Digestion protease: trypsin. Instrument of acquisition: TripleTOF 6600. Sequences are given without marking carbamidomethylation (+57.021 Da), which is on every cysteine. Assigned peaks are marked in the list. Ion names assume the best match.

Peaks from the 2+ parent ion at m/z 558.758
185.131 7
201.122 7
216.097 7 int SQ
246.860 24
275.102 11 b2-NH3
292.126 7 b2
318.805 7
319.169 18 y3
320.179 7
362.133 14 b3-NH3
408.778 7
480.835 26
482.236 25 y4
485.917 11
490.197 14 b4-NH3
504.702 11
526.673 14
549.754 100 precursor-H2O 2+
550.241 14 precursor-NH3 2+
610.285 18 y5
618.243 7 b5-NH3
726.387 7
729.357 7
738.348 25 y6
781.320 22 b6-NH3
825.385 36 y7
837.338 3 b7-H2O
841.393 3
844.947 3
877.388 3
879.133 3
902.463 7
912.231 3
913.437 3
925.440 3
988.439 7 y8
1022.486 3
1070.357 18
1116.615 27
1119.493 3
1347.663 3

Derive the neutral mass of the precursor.
A neutral mass of 1115.501 Da follows from (m/z − 1.00728) × 2.

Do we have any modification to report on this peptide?
None.

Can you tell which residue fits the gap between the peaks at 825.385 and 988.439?
Gap: 163.054 | Match: tyrosine (Y) | Residue mass: 163.063

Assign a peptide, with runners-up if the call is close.
QYSQQYGSR
Match probability: 0.99
Alternative assignments: none in contention

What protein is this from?
UPF0664 stress-induced protein like (CEY00_Acc19695, A0A2R6QD56), residues 139 to 147 (shared; other genes: 1).

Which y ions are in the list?
y3, y4, y5, y6, y7 and y8.